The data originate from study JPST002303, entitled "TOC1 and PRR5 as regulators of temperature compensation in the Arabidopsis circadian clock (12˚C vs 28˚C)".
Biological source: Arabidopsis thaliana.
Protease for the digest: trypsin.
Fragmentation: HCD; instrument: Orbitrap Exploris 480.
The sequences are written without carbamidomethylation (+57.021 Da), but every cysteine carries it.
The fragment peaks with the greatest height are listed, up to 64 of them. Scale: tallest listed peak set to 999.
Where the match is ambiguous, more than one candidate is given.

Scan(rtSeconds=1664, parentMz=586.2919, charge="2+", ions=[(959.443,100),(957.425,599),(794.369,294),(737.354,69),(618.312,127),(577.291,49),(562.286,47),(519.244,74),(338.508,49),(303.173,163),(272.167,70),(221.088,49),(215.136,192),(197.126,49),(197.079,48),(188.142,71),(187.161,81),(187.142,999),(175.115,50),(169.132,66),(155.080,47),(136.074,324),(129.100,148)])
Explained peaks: 175.12 (y1 +R), 272.17 (y2 +P), 737.35 (y6), 794.37 (y7 +G), 957.43 (y8 +Y), 215.14 (b2 +TI), 519.24 (y4-NH3), 197.13 (b2-H2O), 187.14 (a2), 221.09 (YG internal), 136.07 (imm(Y))
Rank 1: TIYGSNTYPR
Probability: 90%
Mods: none
Elemental formula: C52H78N14O17
Calculated mass: 1170.5669 Da
Precursor error: +2.0 ppm
Explained intensity: 74%
Backbone bonds with an ion: 5 of 9
Measured neutral mass: 1170.569 Da